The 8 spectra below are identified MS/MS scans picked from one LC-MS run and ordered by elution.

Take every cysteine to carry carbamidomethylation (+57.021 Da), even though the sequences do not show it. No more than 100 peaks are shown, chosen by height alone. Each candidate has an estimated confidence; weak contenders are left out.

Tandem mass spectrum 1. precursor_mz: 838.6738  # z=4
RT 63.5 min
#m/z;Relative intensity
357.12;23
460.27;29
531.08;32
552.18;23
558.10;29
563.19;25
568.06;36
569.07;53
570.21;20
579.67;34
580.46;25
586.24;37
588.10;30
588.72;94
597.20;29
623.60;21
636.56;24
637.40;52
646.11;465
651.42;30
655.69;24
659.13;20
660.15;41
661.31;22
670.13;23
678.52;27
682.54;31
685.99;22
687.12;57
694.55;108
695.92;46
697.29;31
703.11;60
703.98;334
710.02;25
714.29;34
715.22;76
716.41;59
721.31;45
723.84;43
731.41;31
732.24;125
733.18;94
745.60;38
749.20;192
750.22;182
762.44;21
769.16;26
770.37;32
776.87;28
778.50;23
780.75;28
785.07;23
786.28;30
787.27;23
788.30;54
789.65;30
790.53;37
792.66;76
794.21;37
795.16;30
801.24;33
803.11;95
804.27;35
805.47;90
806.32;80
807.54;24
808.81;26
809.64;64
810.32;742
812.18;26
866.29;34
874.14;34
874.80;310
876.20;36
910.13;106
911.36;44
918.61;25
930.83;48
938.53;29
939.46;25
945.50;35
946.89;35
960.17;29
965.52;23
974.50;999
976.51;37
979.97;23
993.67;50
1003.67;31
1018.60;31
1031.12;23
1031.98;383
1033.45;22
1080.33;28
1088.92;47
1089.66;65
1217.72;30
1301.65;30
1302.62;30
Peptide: DAGYRRAEKKDDGAAPGGFAPSFRGGFGRPVAA
Confidence: 90%
Ion assignments:
357.12 → y4
874.80 → y18 2+
910.13 → y19 2+
974.50 → y21 2+
1031.98 → y22 2+
563.19 → b5
790.53 → b7
588.72 → b10 2+
646.11 → b11 2+
732.24 → b13 2+
803.11 → b15 2+
694.55 → b12-H2O 2+

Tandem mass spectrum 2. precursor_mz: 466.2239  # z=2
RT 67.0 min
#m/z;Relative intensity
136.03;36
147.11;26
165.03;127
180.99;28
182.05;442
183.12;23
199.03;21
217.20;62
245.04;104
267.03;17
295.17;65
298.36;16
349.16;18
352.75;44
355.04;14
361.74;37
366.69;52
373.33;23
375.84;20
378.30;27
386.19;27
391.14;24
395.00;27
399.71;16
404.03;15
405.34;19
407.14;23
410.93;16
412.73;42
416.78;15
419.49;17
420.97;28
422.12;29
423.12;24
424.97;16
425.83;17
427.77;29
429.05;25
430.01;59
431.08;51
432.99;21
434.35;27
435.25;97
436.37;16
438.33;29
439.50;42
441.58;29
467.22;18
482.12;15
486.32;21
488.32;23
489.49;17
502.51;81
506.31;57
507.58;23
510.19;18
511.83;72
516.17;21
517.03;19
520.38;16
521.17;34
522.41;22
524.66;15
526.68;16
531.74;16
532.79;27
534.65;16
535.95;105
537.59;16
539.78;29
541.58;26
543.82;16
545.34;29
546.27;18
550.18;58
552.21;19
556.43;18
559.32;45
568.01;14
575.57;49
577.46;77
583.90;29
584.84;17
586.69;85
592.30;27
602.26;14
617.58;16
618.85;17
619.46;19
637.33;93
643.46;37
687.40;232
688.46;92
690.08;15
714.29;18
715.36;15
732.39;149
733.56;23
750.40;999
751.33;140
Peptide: DEKYTLY
Confidence: 99%
Ion assignments:
182.05 → y1
295.17 → y2
559.32 → y4
687.40 → y5
245.04 → b2
373.33 → b3
637.33 → b5
750.40 → b6
165.03 → y1-NH3
732.39 → b6-H2O
136.03 → imm. Y
688.46 → y5 13C
733.56 → b6-H2O 13C
751.33 → b6 13C

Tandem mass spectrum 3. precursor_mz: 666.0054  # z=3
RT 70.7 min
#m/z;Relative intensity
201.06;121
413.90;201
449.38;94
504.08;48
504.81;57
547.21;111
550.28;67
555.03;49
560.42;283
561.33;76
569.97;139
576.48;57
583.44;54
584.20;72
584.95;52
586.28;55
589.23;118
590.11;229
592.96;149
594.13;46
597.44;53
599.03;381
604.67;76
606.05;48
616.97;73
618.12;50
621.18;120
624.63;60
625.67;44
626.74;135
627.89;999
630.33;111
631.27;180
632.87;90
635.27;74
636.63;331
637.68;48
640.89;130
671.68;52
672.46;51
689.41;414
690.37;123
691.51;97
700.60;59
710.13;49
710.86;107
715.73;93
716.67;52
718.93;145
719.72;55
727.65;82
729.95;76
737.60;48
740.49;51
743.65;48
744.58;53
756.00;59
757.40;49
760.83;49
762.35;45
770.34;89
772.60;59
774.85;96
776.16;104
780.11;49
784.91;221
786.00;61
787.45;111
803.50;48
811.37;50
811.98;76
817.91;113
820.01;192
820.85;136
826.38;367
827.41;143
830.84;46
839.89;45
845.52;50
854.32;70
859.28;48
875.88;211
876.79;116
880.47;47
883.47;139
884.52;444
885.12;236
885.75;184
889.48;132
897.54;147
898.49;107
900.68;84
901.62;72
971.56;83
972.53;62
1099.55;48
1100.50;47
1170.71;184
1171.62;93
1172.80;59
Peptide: DIEAMRAIAQAHENRSLA
Confidence: 99%
Ion assignments:
560.42 → y5
689.41 → y6
826.38 → y7
413.90 → y7 2+
897.54 → y8
449.38 → y8 2+
640.89 → y12 2+
784.91 → y14 2+
820.01 → y15 2+
547.21 → y15 3+
884.52 → y16 2+
590.11 → y16 3+
627.89 → y17 3+
787.45 → b7
900.68 → b8
971.56 → b9
1099.55 → b10
1170.71 → b11
569.97 → b15 3+
599.03 → b16 3+
636.63 → b17 3+
880.47 → y8-NH3
883.47 → b8-NH3
718.93 → y13 2+ or b13 2+
561.33 → y5 13C
690.37 → y6 13C
827.41 → y7 13C
898.49 → y8 13C
972.53 → b9 13C
1171.62 → b11 13C

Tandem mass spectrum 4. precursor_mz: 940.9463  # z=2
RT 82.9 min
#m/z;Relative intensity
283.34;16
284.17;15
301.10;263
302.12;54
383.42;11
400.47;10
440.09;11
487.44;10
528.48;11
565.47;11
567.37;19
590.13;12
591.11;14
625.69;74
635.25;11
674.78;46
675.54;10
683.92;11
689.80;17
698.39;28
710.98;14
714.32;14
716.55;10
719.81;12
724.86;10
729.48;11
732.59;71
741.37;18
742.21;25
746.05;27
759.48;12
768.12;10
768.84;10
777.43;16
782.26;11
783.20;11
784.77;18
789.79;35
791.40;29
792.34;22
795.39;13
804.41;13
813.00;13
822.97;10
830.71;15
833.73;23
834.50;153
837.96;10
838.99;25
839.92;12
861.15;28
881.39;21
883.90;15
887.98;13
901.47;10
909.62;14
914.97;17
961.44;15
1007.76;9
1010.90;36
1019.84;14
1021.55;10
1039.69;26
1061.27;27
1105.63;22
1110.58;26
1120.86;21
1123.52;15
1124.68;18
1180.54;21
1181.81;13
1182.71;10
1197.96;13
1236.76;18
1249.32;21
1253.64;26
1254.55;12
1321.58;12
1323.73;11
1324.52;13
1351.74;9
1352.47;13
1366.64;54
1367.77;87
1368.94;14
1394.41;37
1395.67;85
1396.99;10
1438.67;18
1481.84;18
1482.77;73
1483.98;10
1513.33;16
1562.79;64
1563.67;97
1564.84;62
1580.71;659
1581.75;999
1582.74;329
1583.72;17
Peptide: DVPMPYSHPVEAASVPNA
Confidence: 99%
Ion assignments:
301.10 → y3
1394.41 → b13
1580.71 → b15
1105.63 → b10-H2O
1562.79 → b15-H2O
1563.67 → b15-NH3
1366.64 → a13
1564.84 → b15-NH3 13C

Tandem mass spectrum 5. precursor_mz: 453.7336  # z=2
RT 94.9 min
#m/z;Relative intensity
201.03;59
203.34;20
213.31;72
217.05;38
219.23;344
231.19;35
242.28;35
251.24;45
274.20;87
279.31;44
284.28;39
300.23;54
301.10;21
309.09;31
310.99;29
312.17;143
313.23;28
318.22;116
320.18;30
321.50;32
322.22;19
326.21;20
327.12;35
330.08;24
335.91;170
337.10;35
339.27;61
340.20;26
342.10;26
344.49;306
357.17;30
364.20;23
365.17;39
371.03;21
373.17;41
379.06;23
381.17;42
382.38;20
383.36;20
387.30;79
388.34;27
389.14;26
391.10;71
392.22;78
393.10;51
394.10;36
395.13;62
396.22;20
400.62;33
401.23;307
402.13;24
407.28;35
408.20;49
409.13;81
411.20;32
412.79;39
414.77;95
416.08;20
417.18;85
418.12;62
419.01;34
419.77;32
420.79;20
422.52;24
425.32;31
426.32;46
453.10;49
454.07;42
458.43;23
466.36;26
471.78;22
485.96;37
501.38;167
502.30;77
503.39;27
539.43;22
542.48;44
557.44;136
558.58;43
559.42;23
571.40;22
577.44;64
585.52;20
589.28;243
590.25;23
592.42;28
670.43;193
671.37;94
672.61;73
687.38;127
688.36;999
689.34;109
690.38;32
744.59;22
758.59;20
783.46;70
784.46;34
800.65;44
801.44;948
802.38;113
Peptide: DTLQMVIS
Confidence: 99%
Ion assignments:
219.23 → y2
318.22 → y3
217.05 → b2
589.28 → b5
688.36 → b6
801.44 → b7
300.23 → y3-H2O
312.17 → b3-H2O
670.43 → b6-H2O
783.46 → b7-H2O
590.25 → b5 13C
689.34 → b6 13C
802.38 → b7 13C

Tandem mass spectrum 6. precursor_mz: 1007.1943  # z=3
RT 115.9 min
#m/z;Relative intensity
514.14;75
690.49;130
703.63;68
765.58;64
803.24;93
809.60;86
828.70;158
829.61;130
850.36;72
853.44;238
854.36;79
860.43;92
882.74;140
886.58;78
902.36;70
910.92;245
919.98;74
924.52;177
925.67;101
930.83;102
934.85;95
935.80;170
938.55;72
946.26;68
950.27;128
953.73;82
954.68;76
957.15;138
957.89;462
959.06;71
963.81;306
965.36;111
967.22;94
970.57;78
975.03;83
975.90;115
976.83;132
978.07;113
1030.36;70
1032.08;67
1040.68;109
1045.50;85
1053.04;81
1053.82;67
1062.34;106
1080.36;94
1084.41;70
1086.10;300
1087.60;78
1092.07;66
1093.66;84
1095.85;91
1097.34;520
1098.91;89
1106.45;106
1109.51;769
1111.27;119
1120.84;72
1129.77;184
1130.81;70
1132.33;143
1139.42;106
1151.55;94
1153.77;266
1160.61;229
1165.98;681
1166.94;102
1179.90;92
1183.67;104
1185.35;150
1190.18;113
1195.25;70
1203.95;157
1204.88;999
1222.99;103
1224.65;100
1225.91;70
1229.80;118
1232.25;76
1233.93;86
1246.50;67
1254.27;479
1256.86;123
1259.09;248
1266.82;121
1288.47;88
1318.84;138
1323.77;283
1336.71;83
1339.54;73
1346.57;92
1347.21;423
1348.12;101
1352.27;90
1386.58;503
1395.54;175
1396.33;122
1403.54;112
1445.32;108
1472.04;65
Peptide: DVIGEVTINQMYGGARGVRSLIWEGSVL
Confidence: 99%
Ion assignments:
690.49 → y6
1097.34 → y20 2+
1153.77 → y21 2+
514.14 → b5
1109.51 → b21 2+
1165.98 → b22 2+
1395.54 → b26 2+
963.81 → b27 3+
1195.25 → y22-H2O 2+
803.24 → y7 or y22 3+
1346.57 → y25 2+ or b12-NH3
1403.54 → y26 2+ or b13-NH3

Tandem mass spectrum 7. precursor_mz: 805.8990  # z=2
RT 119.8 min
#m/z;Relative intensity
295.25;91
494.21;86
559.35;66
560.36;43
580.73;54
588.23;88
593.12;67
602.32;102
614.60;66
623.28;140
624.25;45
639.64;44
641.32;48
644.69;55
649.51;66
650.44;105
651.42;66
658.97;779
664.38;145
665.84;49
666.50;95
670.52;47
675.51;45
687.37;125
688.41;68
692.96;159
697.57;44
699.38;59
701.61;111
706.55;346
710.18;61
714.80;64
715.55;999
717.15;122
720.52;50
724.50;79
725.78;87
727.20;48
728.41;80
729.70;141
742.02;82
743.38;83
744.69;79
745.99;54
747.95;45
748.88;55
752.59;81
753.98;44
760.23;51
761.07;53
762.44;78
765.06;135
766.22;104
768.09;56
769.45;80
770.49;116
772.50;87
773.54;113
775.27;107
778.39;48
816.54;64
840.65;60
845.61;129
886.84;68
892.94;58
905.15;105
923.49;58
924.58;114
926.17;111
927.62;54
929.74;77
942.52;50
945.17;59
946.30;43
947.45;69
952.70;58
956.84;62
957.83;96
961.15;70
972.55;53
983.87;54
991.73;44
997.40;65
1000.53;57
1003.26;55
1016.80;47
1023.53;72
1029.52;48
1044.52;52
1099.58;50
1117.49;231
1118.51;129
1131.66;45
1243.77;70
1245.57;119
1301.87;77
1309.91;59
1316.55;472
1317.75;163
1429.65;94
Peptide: DWGSAAVEMGLKALY
Confidence: 99%
Ion assignments:
295.25 → y2
494.21 → y4
664.38 → y6
924.58 → y8
1023.53 → y9
588.23 → b6
687.37 → b7
947.45 → b9
1117.49 → b11
1245.57 → b12
623.28 → b12 2+
1316.55 → b13
658.97 → b13 2+
1429.65 → b14
715.55 → b14 2+
778.39 → y7-NH3
706.55 → b14-H2O 2+
688.41 → b7 13C
1118.51 → b11 13C
1317.75 → b13 13C

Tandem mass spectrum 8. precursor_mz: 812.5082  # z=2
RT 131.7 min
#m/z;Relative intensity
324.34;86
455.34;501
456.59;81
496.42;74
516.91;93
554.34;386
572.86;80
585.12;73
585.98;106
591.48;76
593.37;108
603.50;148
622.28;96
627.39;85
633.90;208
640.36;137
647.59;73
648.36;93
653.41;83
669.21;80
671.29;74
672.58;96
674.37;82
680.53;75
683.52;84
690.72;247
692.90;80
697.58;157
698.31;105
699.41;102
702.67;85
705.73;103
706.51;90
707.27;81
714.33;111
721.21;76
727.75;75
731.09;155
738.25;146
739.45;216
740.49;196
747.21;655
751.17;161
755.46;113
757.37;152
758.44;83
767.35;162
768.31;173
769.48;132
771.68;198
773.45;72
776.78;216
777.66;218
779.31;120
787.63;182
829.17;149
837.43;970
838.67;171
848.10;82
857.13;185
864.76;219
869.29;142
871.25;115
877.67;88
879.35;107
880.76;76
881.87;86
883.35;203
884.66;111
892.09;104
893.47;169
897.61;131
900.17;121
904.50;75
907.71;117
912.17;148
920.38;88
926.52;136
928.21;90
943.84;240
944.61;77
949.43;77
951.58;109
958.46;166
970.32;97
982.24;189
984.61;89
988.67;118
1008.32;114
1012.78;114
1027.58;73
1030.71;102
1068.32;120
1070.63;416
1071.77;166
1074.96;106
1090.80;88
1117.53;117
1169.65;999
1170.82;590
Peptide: DVAIKLFPSVVPLLI
Confidence: 99%
Ion assignments:
455.34 → y4
554.34 → y5
653.41 → y6
740.49 → y7
837.43 → y8
984.61 → y9
640.36 → b6
1070.63 → b10
1169.65 → b11
747.21 → b14 2+
1071.77 → b10 13C
1170.82 → b11 13C

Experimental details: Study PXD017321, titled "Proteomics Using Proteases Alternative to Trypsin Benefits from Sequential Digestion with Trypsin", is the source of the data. Sample source (organism): Schizosaccharomyces pombe OY26. The study compares proteases alternative to trypsin (elastase, AspN, GluC, chymotrypsin, proteinase K), alone or in sequential digestion with trypsin, for protein identification and sequence coverage in fission yeast whole cell lysates. The runs deposited here are replicate digests of one lysate with AspN or GluC. Sample details: strain: oy26; material: whole cell lysate; extract: in-gel digest with AspN. Proteins were proteolysed with Asp-N. MS instrument: LTQ Orbitrap Elite | fragmentation: CID. Fragments were measured at unit resolution, so match them within 0.5 m/z.